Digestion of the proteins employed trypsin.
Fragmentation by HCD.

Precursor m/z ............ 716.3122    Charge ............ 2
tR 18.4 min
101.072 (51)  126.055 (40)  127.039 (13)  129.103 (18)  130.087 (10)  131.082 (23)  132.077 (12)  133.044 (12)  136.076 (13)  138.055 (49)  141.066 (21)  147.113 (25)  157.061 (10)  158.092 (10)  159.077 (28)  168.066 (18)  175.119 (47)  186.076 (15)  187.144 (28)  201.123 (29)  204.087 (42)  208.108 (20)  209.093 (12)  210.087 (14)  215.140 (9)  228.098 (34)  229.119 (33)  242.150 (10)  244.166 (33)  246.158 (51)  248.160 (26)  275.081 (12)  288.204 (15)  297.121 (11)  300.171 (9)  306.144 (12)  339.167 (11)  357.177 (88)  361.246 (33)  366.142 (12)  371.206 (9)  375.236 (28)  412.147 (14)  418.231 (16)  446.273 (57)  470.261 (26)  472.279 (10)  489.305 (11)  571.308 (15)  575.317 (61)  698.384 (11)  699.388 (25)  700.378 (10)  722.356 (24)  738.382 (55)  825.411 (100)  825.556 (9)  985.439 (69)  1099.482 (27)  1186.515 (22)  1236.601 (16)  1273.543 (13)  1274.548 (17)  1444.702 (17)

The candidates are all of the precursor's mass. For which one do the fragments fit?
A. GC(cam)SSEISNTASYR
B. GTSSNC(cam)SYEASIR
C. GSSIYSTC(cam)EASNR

Answer: B
b and y ions matched: 1 for A, 12 for B and 1 for C.

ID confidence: very high
Labelled peaks:
- 131.08: a2
- 133.04: imm(C(cam))
- 136.08: imm(Y)
- 141.07: b2-H2O
- 158.09: y1-NH3
- 159.08: b2
- 175.12: y1
- 228.10: b3-H2O
- 288.20: y2
- 375.24: y3
- 446.27: y4
- 575.32: y5
- 738.38: y6
- 825.41: y7
- 985.44: y8
- 1099.48: y9
- 1186.52: y10
- 1273.54: y11
- 1274.55: y11 iso1